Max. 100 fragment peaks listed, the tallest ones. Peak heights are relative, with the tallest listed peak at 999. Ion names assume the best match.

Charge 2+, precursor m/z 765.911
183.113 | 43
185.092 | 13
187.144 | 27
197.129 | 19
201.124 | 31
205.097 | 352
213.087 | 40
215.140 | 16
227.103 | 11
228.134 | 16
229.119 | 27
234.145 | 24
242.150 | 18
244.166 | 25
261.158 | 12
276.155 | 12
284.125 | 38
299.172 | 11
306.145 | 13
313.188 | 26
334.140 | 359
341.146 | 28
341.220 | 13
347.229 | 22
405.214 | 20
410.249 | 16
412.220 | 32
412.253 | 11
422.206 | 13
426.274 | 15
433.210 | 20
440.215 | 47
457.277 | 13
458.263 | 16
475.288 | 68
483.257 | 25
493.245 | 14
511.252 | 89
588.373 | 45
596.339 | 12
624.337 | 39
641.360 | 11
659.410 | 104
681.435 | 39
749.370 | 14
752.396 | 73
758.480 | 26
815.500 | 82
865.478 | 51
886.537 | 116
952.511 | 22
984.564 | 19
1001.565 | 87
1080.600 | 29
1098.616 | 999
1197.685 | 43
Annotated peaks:
234.145,y2
347.229,y3
475.288,y4
588.373,y5
659.410,y6
758.480,y7
815.500,y8
886.537,y9
1001.565,y10
1098.616,y11
1197.685,y12
205.097,b2
334.140,b3
433.210,b4
457.277,y4-H2O
458.263,y4-NH3
1080.600,y11-H2O
306.145,a3
405.214,a4
183.113,int. LS-H2O
185.092,int. PD-CO
197.129,int. VP
201.124,int. LS
213.087,int. PD
228.134,int. AGV
229.119,int. EV
242.150,int. IQ
284.125,int. PDA
299.172,int. AGVA
313.188,int. AIQ
341.146,int. PDAG
341.220,int. GVAI
412.253,int. VAIQ
426.274,int. AIQL
440.215,int. PDAGV
511.252,int. PDAGVA
Rank 1: GFEVPDAGVAIQLSK
Certainty: 0.99
Alternative assignments: none
Modified residues: none | Formula: C69H111N17O22 | Theoretical neutral mass: 1529.8090 Da | Intensity explained: 86% | Cleavages seen: 12 of 14

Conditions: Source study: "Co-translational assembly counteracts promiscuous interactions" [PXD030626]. The material is from Saccharomyces cerevisiae. Conditions of this sample: material: affinity pull-down eluate. Enzyme used for proteolysis: trypsin. Which instrument? Orbitrap Fusion Lumos. Fragment m/z values are singly charged equivalents where a charge could be assigned, and as recorded otherwise.